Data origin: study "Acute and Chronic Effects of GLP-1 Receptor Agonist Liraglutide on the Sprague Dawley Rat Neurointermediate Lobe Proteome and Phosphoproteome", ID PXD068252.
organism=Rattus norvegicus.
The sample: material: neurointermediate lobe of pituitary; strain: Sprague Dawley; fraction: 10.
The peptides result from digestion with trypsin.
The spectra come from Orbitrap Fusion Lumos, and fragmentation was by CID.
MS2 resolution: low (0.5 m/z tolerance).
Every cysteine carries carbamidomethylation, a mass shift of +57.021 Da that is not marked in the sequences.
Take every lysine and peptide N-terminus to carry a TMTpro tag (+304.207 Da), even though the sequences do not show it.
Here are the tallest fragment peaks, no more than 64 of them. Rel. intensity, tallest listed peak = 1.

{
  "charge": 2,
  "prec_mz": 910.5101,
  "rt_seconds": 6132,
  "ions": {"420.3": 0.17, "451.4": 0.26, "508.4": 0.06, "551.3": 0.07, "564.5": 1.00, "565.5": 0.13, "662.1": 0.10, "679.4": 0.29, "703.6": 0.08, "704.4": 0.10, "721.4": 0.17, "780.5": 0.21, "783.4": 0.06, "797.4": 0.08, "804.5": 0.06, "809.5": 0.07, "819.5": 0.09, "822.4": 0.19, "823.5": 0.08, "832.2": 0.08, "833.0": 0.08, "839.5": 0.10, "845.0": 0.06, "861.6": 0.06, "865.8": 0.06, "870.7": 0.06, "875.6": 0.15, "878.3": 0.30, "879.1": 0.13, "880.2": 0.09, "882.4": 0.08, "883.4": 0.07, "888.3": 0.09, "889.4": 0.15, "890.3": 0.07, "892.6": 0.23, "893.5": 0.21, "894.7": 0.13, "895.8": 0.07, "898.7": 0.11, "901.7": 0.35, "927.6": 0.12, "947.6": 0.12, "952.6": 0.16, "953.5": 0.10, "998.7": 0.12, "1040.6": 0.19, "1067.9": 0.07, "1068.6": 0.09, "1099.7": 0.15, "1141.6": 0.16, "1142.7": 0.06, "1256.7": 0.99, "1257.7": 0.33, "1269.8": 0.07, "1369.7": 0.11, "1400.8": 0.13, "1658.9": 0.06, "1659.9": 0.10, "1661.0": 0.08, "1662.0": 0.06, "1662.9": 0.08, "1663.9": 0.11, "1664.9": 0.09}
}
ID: DMGLTAFTN(deam)LK
How sure: confident, 99%
Alternative assignments: -
PTMs: deamidation on N9
Calculated mass: 1819.0047 Da
Labelled peaks: 451.4: y1 | 564.5: y2 | 679.4: y3 | 780.5: y4 | 927.6: y5 | 998.7: y6 | 1099.7: y7 | 1269.8: y9 | 1400.8: y10 | 420.3: b1 | 551.3: b2 | 721.4: b4 | 822.4: b5 | 893.5: b6 | 1040.6: b7 | 1141.6: b8 | 1256.7: b9 | 1369.7: b10 | 703.6: b4-H2O | 704.4: b4-NH3 | 804.5: b5-H2O | 875.6: b6-H2O | 901.7: precursor-H2O^2 | 565.5: y2 iso1 | 823.5: b5 iso1 | 894.7: b6 iso1 | 1142.7: b8 iso1 | 1257.7: b9 iso1